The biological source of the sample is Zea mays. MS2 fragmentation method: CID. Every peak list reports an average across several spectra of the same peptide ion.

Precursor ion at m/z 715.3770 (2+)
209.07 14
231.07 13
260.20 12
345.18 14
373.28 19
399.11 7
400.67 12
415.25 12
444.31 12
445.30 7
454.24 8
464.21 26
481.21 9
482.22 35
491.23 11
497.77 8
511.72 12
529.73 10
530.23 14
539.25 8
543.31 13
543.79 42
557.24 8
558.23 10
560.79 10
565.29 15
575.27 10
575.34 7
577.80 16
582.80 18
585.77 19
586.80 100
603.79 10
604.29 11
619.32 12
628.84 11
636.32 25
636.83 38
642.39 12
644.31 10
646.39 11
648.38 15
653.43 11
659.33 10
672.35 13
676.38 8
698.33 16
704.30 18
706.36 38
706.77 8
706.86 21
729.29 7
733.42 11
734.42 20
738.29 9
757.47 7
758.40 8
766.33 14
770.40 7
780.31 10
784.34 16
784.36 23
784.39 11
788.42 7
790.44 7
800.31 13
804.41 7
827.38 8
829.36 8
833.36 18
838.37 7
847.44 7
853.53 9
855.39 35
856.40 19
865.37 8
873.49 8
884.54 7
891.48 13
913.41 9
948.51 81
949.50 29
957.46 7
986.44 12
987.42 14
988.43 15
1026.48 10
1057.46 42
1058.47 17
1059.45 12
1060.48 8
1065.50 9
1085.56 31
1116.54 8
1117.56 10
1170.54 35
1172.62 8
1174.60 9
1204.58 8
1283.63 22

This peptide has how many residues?
Number of residues: 15.

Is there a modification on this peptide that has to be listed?
No, there is none to report.

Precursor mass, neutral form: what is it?
Computed: 1428.739 Da. Method: (m/z − 1.00728) × 2.

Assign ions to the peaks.
260.20 y2 | 373.28 y3 | 444.31 y4 | 575.34 y5 | 646.39 y6 | 733.42 y7 | 891.48 y9 | 948.51 y10 | 1085.56 y11 | 543.31 y11++ | 1172.62 y12 | 586.80 y12++ | 636.32 y13++ | 345.18 b4 | 482.22 b5 | 539.25 b6 | 784.36 b9 | 855.39 b10 | 986.44 b11 | 1057.46 b12 | 1170.54 b13 | 585.77 b13++ | 1283.63 b14 | 873.49 y9-H2O | 577.80 y12-H2O++ | 464.21 b5-H2O | 766.33 b9-H2O | 454.24 a5 | 706.36 precursor-H2O++ | 706.86 precursor-NH3++ | 636.83 y13++ isotope | 856.40 b10 isotope | 949.50 y10 isotope | 1058.47 b12 isotope

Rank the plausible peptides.
SAVSHGGTSAMALLK [99%]

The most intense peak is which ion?
It is y12++ at m/z 586.80: the last 12 residues (SHGGTSAMALLK), charge 2+.

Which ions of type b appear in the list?
b4, b5, b6, b9, b10, b11, b12, b13 and b14.